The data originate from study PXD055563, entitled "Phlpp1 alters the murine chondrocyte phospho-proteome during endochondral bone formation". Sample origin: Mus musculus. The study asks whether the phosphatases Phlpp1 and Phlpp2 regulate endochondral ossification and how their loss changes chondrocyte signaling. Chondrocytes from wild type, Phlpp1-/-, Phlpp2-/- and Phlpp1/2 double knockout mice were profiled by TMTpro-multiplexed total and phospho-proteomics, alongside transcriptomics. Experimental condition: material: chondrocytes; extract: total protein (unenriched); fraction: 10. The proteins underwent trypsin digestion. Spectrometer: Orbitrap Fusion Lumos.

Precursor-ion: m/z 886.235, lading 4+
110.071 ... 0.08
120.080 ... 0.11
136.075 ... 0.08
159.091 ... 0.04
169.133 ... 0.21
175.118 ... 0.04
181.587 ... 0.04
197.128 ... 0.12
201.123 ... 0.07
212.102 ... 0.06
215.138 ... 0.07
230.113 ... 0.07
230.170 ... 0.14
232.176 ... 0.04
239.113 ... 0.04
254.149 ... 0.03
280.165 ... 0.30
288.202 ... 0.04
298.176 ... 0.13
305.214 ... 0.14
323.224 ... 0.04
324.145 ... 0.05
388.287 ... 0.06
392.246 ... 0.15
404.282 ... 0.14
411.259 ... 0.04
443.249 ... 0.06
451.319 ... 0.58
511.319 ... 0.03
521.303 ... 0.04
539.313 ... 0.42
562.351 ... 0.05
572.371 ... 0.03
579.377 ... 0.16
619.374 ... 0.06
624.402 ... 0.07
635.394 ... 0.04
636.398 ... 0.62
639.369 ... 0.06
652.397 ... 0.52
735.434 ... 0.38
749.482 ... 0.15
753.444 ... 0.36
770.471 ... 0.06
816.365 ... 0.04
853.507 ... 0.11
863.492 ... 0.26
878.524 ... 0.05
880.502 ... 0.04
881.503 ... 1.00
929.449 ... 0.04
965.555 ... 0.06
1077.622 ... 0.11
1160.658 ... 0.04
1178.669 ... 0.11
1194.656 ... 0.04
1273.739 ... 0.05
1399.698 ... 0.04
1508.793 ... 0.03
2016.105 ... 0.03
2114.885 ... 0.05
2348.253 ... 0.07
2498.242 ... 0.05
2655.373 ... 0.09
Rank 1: (tmtpro)-SFLTQPVTLLDIYTHWQQTSELGQK(tmtpro)
Reliability: 0.99
Formula: C150[13C]14H255N35[15N]4O47
Calculated mass: 3540.9114 Da
Intensity explained: 87%
Backbone bonds with an ion: 15 of 24
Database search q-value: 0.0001
Species: Mus musculus
Order not fixed by the main ion series: P6-V7, L9-H15, W16-Q17, Q18-T19
Ions assigned: y(1) +K(tmtpro) = 451.319; y(2) +Q = 579.377; y(3) +G = 636.398; y(4) +L = 749.482; y(5) +E = 878.524; y(6) +S = 965.555; y(8) +QT = 1194.656; y(10) +WQ = 1508.793; b(1) +(tmtpro)-S = 392.246; b(2) +F = 539.313; b(3) +L = 652.397; b(4) +T = 753.444; b(5) +Q = 881.503; b(7) +PV = 1077.622; b(8) +T = 1178.669; b(17) = 2348.253; y(2)-NH3 = 562.351; y(3)-NH3 = 619.374; b(2)-H2O = 521.303; b(4)-H2O = 735.434; b(5)-H2O = 863.492; b(8)-H2O = 1160.658; b(9)-H2O = 1273.739; b(15)-H2O = 2016.105; a(2) = 511.319; a(3) = 624.402; a(5) = 853.507; PV-CO internal = 169.133; PV internal = 197.128; VT internal = 201.123; TQ-H2O internal = 212.102; LT internal = 215.138; TQ internal = 230.113; TH internal = 239.113; PVT-H2O internal = 280.165; PVT internal = 298.176; HW internal = 324.145; PVTL internal = 411.259; TLLD internal = 443.249; PVTLLD internal = 639.369; H immonium = 110.071; F immonium = 120.080; Y immonium = 136.075; W immonium = 159.091; cleaved tag = 305.214